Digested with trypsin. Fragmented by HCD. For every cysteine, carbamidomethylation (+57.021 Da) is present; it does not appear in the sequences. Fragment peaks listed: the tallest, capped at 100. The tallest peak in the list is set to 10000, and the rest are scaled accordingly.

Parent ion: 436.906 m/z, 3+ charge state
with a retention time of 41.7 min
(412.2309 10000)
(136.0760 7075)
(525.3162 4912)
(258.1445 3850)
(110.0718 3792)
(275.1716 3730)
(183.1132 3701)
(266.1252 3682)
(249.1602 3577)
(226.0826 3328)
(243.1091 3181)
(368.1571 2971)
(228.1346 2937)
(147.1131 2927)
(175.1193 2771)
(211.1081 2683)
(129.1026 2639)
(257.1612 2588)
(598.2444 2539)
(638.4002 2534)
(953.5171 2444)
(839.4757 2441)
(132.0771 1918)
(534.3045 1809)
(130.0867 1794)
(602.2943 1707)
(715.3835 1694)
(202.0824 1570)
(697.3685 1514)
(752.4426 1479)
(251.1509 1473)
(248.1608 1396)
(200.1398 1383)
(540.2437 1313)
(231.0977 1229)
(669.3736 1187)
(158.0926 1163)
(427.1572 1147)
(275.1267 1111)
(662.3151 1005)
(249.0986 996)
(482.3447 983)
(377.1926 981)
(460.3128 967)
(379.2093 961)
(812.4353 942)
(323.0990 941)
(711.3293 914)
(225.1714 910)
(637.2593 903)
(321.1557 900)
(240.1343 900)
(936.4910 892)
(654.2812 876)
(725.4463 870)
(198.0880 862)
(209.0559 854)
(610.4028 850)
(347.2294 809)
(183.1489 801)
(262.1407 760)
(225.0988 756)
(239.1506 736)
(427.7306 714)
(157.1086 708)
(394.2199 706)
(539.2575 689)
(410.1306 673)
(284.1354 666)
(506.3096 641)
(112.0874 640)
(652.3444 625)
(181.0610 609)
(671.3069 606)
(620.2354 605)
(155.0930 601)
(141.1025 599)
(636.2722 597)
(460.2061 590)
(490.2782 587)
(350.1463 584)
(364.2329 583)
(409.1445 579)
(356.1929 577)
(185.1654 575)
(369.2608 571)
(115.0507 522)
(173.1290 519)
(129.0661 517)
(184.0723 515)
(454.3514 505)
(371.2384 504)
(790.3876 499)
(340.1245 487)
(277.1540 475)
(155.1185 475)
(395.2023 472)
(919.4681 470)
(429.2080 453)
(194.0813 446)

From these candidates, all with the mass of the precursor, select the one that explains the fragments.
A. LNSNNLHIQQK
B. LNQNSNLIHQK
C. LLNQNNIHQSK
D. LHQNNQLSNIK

Option B.

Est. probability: 99%
Labelled peaks: 110.0718 (Imm-H); 129.1026 (y1-H2O); 130.0867 (y1-NH3); 147.1131 (y1); 200.1398 (a2); 211.1081 (b2-NH3); 228.1346 (b2); 257.1612 (y2-H2O); 258.1445 (y2-NH3); 275.1716 (y2); 356.1929 (b3); 364.2329 (int LIH); 379.2093 (int IHQ); 394.2199 (y3-H2O); 395.2023 (y3-NH3); 412.2309 (y3); 429.2080 (int NSNL); 525.3162 (y4); 539.2575 (b5-H2O); 540.2437 (b5-NH3); 638.4002 (y5); 654.2812 (b6-NH3); 671.3069 (b6); 752.4426 (y6); 839.4757 (y7); 936.4910 (y8-NH3); 953.5171 (y8)